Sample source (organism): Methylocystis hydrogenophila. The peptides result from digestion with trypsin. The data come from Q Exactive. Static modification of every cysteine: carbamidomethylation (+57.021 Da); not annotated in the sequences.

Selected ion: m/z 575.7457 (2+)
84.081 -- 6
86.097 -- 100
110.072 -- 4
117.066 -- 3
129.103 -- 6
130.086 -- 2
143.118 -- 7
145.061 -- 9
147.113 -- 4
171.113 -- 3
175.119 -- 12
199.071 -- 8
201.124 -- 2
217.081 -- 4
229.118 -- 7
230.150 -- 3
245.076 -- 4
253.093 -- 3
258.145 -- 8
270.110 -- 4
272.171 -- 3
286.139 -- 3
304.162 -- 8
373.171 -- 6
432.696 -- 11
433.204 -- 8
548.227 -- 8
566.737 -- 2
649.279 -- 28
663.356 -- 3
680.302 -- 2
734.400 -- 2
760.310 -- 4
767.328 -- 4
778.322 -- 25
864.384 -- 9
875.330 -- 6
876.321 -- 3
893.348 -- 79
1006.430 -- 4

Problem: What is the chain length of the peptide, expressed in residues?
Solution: Residues: 10.

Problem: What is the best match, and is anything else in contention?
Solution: SGIDETDEER (0.99)

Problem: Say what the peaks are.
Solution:
175.119,y1
304.162,y2
433.204,y3
548.227,y4
649.279,y5
778.322,y6
893.348,y7
1006.430,y8
145.061,b2
258.145,b3
373.171,b4
760.310,y6-H2O
875.330,y7-H2O
876.321,y7-NH3
117.066,a2
230.150,a3
566.737,p-H2O^2
143.118,GI-CO internal
171.113,GI internal
199.071,TD-H2O internal
201.124,ID-CO internal
217.081,TD internal
229.118,ID internal
245.076,DE internal
286.139,GID internal
86.097,L/I immonium

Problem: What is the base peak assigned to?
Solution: m/z 86.097, ion L/I immonium, the immonium ion of leucine or isoleucine.